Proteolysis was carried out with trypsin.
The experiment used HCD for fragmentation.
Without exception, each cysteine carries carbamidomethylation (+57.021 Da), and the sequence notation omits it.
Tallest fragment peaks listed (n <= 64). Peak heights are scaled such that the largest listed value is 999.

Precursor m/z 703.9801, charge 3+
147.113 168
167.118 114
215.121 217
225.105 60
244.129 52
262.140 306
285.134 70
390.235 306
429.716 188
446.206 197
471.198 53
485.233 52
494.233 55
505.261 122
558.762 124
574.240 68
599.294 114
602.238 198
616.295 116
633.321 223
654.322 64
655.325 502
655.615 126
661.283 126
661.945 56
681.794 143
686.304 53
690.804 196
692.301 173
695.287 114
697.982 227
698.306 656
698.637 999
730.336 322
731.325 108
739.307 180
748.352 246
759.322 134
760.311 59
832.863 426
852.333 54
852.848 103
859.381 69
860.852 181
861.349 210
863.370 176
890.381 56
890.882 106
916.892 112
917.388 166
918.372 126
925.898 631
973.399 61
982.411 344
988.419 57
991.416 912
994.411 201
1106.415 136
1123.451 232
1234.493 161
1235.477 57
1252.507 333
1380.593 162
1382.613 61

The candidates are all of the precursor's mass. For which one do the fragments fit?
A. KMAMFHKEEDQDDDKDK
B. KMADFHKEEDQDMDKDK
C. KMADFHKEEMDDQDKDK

Option C. Count of matched b and y ions: 10 for A, 21 for B and 26 for C.

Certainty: secure, 99%
Peak labels: 147.113 [y1]; 244.129 [y2-H2O]; 262.140 [y2]; 285.134 [internal FH]; 390.235 [y3]; 429.716 [b7^2]; 446.206 [b4]; 471.198 [internal ADFH]; 485.233 [b8-H2O^2]; 494.233 [b8^2]; 505.261 [y4]; 558.762 [b9^2]; 616.295 [y5-NH3]; 633.321 [y5]; 661.283 [y16^3]; 681.794 [b11^2]; 690.804 [y11^2]; 697.982 [prec-H2O^3]; 698.306 [prec-NH3^3]; 698.637 [prec-NH3^3 13C]; 730.336 [b6]; 731.325 [y6-NH3]; 739.307 [b12^2]; 748.352 [y6]; 759.322 [y12^2]; 832.863 [y13^2]; 852.333 [b14-NH3^2]; 860.852 [b14^2]; 861.349 [b14^2 13C]; 863.370 [y7]; 890.381 [y14^2]; 890.882 [y14^2 13C]; 916.892 [y15-H2O^2]; 917.388 [y15-NH3^2]; 925.898 [y15^2]; 973.399 [b16-H2O^2]; 982.411 [b16^2]; 991.416 [y16^2]; 994.411 [y8]; 1106.415 [y9-NH3]; 1123.451 [y9]; 1234.493 [y10-H2O]; 1235.477 [y10-NH3]; 1252.507 [y10]; 1380.593 [y11]